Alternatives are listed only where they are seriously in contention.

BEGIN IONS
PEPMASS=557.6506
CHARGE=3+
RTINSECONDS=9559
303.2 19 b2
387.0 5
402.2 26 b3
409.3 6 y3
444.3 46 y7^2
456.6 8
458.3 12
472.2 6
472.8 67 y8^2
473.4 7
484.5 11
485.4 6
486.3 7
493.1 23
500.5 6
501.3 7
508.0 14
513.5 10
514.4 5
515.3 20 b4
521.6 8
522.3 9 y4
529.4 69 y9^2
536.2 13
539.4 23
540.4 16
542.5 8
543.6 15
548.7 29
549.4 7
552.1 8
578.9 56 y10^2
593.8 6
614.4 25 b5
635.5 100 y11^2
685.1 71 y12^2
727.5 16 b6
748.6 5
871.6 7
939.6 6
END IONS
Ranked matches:
* [Acetyl]-M[Oxidation]LVLVLGDLHIPHR, 0.99
Explained intensity: 66%
Bonds covered: 8 of 13
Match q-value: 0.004
Taxon: Homo sapiens
Order not fixed by the main ion series: M1-L2, D8-H10, P12-R14

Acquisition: Taxon: Homo sapiens. The enzyme used for digestion was trypsin. MS2 spectra: CID, acquired on Orbitrap Fusion Lumos. MS2 resolution: low (0.5 m/z tolerance).